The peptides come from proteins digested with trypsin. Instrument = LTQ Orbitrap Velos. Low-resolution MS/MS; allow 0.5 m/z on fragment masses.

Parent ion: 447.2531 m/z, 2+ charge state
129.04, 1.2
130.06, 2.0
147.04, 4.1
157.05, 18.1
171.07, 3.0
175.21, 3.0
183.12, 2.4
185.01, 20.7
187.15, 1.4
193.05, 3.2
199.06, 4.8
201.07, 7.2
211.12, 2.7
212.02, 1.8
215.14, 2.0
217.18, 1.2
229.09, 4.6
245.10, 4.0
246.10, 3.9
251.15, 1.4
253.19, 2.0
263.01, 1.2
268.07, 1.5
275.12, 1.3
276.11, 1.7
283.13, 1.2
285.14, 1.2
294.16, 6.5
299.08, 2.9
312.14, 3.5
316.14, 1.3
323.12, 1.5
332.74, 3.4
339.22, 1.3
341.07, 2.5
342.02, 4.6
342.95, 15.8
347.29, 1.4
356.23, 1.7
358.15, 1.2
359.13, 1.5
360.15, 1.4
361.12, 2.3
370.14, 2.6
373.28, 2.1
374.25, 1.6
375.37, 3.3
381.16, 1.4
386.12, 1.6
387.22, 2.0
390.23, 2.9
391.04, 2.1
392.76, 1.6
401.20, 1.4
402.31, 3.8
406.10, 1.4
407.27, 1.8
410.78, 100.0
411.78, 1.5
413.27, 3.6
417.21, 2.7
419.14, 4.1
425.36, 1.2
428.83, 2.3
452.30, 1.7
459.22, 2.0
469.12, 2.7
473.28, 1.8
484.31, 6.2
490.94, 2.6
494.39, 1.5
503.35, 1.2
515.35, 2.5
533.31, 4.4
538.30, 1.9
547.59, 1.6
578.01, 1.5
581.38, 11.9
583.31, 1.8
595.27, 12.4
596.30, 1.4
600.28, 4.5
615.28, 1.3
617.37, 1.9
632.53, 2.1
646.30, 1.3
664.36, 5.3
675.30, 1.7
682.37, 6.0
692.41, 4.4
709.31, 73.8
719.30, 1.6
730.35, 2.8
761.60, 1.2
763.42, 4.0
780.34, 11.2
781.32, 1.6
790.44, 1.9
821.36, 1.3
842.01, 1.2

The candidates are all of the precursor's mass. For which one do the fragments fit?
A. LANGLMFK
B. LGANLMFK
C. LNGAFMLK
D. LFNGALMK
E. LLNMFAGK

A

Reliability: 0.99
Fragment ions: 147.04 is y1; 294.16 is y2; 595.27 is y5; 709.31 is y6; 780.34 is y7; 185.01 is b2; 299.08 is b3; 469.12 is b5; 600.28 is b6; 763.42 is y7-NH3; 730.35 is b7-NH3; 157.05 is a2; 596.30 is y5 isotope; 781.32 is y7 isotope